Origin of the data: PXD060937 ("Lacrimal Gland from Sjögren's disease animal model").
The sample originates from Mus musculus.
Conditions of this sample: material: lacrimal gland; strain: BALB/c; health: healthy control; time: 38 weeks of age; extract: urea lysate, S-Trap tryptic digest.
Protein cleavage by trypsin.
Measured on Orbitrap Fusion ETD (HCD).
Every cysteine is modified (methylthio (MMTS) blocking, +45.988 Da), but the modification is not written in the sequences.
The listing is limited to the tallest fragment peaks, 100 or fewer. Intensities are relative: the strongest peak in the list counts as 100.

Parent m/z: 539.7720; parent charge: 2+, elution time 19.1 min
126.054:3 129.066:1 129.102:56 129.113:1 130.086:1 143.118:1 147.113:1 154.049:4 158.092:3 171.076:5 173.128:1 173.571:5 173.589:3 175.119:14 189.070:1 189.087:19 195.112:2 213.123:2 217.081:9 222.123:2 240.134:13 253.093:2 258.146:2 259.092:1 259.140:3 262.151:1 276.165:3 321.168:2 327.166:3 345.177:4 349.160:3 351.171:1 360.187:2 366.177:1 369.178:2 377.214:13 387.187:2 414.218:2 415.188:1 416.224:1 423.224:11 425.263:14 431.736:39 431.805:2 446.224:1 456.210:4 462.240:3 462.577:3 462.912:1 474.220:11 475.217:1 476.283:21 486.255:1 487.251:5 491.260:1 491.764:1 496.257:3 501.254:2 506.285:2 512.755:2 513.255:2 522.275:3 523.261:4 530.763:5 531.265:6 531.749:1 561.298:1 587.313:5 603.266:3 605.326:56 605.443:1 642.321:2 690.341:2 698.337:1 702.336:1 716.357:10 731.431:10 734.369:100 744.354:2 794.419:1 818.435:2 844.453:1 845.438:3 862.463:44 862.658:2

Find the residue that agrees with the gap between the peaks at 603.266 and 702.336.
Here the gap is 99.070, a match for valine (V) with its residue mass of 99.068.

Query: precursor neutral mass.
Taking the proton mass 1.00728 off the m/z and then multiplying by 2 gives 1077.529 Da.

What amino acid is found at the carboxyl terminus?
Arginine [R].

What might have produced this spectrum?
SEKEEVTTR (prob. 99%)

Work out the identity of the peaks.
129.11 = immonium R, 158.09 = y1-NH3, 175.12 = y1, 189.09 = a2, 217.08 = b2, 240.13 = internal EK-H2O, 258.15 = internal EK, 259.09 = internal EE, 259.14 = y2-NH3, 276.17 = y2, 327.17 = b3-H2O, 345.18 = b3, 360.19 = y3-NH3, 369.18 = internal EKE-H2O, 377.21 = y3, 387.19 = internal EKE, 423.22 = y7-NH3^2+, 431.74 = y7^2+, 446.22 = a4, 456.21 = b4-H2O, 474.22 = b4, 476.28 = y4, 486.26 = internal KEEV, 487.25 = y8-H2O^2+, 496.26 = y8^2+, 530.76 = precursor-H2O^2+, 531.27 = precursor-NH3^2+, 587.31 = y5-H2O, 603.27 = b5, 605.33 = y5, 702.34 = b6, 716.36 = y6-H2O, 734.37 = y6, 844.45 = y7-H2O, 845.44 = y7-NH3, 862.46 = y7

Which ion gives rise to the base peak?
You are looking at y6 at m/z 734.369, which corresponds to the last 6 residues (EEVTTR), charge 1+.

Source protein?
Lamin-B2 (Lmnb2, P21619), residues 57 to 65.

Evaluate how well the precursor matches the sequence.
The error is -0.7 ppm, given a calculated m/z of 539.7724.

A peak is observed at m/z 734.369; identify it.
The ion at m/z 734.369 is y6, corresponding to the last 6 residues (EEVTTR), charge 1+.